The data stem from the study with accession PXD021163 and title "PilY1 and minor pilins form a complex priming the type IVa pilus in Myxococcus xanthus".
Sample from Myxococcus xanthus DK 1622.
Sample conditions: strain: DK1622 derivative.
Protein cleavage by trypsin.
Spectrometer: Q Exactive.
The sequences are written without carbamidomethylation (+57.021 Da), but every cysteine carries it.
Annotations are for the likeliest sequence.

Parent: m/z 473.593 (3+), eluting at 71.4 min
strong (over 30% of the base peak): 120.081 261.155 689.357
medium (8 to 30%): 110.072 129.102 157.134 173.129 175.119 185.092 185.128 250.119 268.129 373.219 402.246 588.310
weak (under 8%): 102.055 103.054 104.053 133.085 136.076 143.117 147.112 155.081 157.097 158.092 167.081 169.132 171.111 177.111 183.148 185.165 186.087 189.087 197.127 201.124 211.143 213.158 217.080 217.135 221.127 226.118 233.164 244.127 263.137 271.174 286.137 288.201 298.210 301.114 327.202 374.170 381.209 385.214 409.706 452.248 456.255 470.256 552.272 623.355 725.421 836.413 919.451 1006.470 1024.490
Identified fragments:
* 175.119 = y1
* 288.201 = y2
* 402.246 = y3
* 588.310 = y5
* 689.357 = y6
* 185.128 = b2
* 298.210 = b3
* 158.092 = y1-17
* 271.174 = y2-17
* 385.214 = y3-17
* 456.255 = y4-17
* 409.706 = y7-18^2
* 919.451 = y8-18
* 552.272 = y10-18^2
* 157.134 = a2
* 157.097 = internal PS-28
* 167.081 = internal PS-18
* 183.148 = internal LP-28
* 185.092 = internal PS
* 186.087 = internal AN
* 189.087 = internal ST
* 211.143 = internal LP
* 217.080 = internal TD
* 268.129 = internal PST-18
* 286.137 = internal PST
* 301.114 = internal DAN
* 120.081 = Imm-F
Top candidate: LALPSTFTDANLR (prob. 0.99)
Elemental formula: C63H103N17O20; Monoisotopic mass: 1417.7565 Da; Intensity explained: 57%; Protein: Lipoprotein (MXAN_0962, Q1DDQ0); Species: Myxococcus xanthus